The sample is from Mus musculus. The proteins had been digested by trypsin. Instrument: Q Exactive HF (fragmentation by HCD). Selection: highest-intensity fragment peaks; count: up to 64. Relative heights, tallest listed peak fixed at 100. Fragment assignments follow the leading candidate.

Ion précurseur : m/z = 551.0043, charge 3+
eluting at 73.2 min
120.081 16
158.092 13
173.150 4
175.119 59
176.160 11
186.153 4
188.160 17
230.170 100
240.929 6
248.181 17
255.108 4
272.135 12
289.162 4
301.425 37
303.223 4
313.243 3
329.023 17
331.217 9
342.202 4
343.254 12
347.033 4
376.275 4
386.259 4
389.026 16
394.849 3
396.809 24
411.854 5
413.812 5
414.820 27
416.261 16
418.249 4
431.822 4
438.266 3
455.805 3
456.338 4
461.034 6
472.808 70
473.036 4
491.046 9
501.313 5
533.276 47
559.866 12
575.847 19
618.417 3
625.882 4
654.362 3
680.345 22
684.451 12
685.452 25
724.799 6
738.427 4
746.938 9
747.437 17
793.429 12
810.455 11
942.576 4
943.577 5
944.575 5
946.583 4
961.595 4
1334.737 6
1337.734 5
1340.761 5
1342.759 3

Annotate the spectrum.
120.08 immonium F; 158.09 y1-17; 175.12 y1; 230.17 whole tag; 272.14 y2-17; 289.16 y2; 303.22 a1; 331.22 b1; 418.25 b2; 501.31 y4; 533.28 b3; 559.87 y7^2; 575.85 b6^2; 618.42 int(FLK[TMT6plex]); 680.35 b4; 793.43 b5

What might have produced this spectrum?
[TMT6plex]-TSDFLK[TMT6plex]VLNR
Estimated confidence: near certain
Competing matches: none in contention

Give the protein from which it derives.
Actin-related protein 2/3 complex subunit 2 (Arpc2, Q9CVB6), residues 270 to 279.

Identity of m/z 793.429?
m/z 793.429 = b5; the first 5 residues (TSDFL), charge 1+.

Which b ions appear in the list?
b1, b2, b3, b4, b5 and b6.

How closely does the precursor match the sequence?
The m/z should be 551.0030 in theory, so the error is +2.4 ppm.